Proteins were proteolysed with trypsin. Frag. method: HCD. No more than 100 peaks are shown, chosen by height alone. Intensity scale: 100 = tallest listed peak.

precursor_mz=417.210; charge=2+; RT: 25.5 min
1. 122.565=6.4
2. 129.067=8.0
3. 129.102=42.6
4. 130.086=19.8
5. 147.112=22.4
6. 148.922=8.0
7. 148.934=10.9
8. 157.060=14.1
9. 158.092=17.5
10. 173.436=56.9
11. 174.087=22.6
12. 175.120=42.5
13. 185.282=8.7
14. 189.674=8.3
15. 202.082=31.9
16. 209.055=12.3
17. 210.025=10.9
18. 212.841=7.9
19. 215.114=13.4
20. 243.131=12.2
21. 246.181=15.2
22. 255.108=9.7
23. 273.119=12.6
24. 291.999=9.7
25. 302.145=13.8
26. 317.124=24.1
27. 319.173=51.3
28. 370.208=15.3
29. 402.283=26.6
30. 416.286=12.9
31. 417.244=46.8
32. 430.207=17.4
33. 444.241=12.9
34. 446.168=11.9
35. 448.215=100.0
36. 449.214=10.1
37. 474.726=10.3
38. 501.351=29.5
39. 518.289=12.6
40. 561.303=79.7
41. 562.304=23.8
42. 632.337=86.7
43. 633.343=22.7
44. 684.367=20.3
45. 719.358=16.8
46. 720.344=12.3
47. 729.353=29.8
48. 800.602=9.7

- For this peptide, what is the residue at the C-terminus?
  That is arginine (R).

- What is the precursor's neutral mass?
  With 1.00728 as the proton mass, (m/z − 1.00728) × 2 = 832.405 Da.

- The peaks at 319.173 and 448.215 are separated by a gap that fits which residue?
  The gap equals 129.042 and corresponds to glutamate (E), which has a residue mass of 129.043.

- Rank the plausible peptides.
  - NSAIESGR, probability 99%

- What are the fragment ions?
  175.12 = y1 | 319.17 = y3 | 448.22 = y4 | 561.30 = y5 | 632.34 = y6 | 719.36 = y7 | 202.08 = b2 | 273.12 = b3 | 158.09 = y1-NH3 | 215.11 = y2-NH3 | 302.15 = y3-NH3 | 430.21 = y4-H2O | 255.11 = b3-H2O | 174.09 = a2 | 449.21 = y4 13C | 562.30 = y5 13C | 633.34 = y6 13C

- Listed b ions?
  b2 and b3.